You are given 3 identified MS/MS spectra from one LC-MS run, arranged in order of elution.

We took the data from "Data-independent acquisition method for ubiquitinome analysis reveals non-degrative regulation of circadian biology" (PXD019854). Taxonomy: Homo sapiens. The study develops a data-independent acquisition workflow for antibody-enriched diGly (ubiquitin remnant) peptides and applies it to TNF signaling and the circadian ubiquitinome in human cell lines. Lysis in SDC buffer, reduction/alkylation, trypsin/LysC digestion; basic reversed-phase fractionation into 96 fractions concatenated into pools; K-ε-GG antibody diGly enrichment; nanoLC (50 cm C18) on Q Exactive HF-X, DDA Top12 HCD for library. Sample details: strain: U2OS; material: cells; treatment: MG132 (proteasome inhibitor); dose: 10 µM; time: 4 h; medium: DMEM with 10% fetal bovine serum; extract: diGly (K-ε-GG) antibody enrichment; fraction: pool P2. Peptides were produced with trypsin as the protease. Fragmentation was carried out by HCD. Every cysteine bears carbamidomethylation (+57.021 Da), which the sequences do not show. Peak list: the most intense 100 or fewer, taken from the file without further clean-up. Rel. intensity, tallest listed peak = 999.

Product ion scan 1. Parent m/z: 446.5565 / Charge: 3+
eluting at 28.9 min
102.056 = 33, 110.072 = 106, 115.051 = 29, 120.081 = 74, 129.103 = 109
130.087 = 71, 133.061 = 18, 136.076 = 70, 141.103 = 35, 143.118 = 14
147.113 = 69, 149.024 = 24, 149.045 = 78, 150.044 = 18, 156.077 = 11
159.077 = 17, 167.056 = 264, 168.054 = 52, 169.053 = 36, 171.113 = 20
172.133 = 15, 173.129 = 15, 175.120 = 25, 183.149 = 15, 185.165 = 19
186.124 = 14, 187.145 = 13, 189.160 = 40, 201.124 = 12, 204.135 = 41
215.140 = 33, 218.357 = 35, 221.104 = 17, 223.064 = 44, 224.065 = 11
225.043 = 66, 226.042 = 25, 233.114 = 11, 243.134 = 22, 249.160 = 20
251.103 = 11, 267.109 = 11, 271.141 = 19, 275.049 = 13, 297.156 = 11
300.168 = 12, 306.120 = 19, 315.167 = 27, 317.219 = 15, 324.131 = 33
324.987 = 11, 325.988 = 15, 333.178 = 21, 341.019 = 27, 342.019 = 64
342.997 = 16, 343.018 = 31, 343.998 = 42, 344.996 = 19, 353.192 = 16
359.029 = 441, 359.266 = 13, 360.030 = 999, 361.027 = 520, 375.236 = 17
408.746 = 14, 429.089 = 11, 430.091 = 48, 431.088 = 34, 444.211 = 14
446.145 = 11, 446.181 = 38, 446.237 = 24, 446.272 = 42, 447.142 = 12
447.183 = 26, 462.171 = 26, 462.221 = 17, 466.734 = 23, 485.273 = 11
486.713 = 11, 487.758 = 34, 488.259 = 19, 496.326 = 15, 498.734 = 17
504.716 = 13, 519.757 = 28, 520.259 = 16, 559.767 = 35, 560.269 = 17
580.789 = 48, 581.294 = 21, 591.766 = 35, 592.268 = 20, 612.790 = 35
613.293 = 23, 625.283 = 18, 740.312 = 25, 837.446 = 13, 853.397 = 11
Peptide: IEK[GG]IDYEEGK
Reliability: 90%
Precursor error: -2.5 ppm; Explained intensity: 14%
Peak identities:
* 147.113 = y1
* 204.135 = y2
* 333.178 = y3
* 462.221 = y4
* 625.283 = y5
* 740.312 = y6
* 853.397 = y7
* 612.790 = y9 2+
* 243.134 = b2
* 485.273 = b3
* 129.103 = y1-H2O
* 130.087 = y1-NH3
* 186.124 = y2-H2O
* 315.167 = y3-H2O
* 444.211 = y4-H2O
* 215.140 = a2
* 102.056 = immonium E
* 136.076 = immonium Y
* 613.293 = y9 2+ isotope

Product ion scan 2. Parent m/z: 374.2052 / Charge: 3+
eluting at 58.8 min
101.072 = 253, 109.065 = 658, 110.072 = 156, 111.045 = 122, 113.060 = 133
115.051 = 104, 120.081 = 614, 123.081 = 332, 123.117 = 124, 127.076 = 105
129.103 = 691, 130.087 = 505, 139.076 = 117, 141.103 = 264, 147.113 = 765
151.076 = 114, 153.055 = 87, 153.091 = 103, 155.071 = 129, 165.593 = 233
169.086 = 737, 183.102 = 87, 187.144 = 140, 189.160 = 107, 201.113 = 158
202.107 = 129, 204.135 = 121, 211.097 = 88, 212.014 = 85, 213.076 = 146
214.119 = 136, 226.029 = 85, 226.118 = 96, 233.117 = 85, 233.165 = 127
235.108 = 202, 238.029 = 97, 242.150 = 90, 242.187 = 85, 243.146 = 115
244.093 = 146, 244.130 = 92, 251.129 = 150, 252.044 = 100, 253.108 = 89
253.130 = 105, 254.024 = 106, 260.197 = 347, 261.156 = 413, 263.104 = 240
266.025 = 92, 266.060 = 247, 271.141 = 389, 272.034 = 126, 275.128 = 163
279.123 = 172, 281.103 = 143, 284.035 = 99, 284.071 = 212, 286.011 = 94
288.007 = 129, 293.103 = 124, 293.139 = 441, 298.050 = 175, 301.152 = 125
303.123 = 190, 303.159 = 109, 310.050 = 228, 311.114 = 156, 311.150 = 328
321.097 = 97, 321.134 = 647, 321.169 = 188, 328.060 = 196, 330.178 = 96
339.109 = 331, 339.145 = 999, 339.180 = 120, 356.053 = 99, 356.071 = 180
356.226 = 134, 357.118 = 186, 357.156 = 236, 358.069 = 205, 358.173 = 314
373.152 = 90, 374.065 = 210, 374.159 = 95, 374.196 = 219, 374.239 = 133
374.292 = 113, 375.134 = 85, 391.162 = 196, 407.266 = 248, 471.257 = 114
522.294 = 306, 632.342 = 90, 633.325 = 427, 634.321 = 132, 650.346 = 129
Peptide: DK[GG]IQDFLK
Reliability: 99%
Precursor error: +1.2 ppm; Explained intensity: 26%
Peak identities:
* 147.113 = y1
* 260.197 = y2
* 407.266 = y3
* 204.135 = y3 2+
* 522.294 = y4
* 650.346 = y5
* 358.173 = b2
* 471.257 = b3
* 129.103 = y1-H2O
* 130.087 = y1-NH3
* 242.187 = y2-H2O
* 632.342 = y5-H2O
* 633.325 = y5-NH3
* 330.178 = a2
* 391.162 = QDF internal
* 101.072 = immonium Q
* 120.081 = immonium F

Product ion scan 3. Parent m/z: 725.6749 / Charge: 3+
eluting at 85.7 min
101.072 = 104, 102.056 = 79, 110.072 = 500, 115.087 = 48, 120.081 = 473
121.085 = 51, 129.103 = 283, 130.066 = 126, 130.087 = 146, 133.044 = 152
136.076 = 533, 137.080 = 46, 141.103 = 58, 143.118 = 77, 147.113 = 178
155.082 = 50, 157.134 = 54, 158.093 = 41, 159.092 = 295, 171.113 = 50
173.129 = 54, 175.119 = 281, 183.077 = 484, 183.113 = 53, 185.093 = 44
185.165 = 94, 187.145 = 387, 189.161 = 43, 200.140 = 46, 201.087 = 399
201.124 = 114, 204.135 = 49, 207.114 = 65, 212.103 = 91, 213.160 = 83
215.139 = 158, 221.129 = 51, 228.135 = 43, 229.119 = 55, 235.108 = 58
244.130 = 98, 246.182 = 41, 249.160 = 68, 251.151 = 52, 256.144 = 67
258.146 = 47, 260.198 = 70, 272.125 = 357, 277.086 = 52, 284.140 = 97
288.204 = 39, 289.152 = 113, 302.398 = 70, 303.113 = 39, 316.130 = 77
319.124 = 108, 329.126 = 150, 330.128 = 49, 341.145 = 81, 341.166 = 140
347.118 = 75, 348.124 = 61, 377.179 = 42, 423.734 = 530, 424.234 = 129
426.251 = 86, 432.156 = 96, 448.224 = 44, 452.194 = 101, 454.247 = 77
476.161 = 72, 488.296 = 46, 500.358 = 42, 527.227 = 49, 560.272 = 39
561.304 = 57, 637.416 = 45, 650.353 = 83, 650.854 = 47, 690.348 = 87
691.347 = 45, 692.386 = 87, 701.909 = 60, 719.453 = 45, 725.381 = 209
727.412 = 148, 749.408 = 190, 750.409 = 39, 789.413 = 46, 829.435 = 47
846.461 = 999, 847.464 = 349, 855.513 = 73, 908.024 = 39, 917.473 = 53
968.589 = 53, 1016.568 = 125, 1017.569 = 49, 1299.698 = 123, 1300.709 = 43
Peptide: [Acetyl]-SAACWEEPWGLPGGFAK[GG]R
Reliability: 99%
Precursor error: +1.2 ppm; Explained intensity: 53%
Peak identities:
* 175.119 = y1
* 488.296 = y3
* 692.386 = y5
* 749.408 = y6
* 846.461 = y7
* 423.734 = y7 2+
* 1016.568 = y9
* 1299.698 = y11
* 650.353 = y11 2+
* 201.087 = b2
* 272.125 = b3
* 432.156 = b4
* 158.093 = y1-NH3
* 829.435 = y7-NH3
* 183.077 = b2-H2O
* 102.056 = a1
* 244.130 = a3
* 143.118 = GL-CO internal
* 155.082 = PG internal
* 171.113 = GL internal
* 212.103 = PGG internal
* 256.144 = PW-CO internal
* 284.140 = PW internal
* 303.113 = AAC internal
* 316.130 = WE internal
* 319.124 = CW-CO internal
* 347.118 = CW internal
* 454.247 = PWGL internal
* 476.161 = CWE internal
* 120.081 = immonium F
* 133.044 = immonium C(cam)
* 159.092 = immonium W
* 121.085 = immonium F isotope
* 424.234 = y7 2+ isotope
* 650.854 = y11 2+ isotope
* 750.409 = y6 isotope
* 847.464 = y7 isotope
* 1017.569 = y9 isotope
* 1300.709 = y11 isotope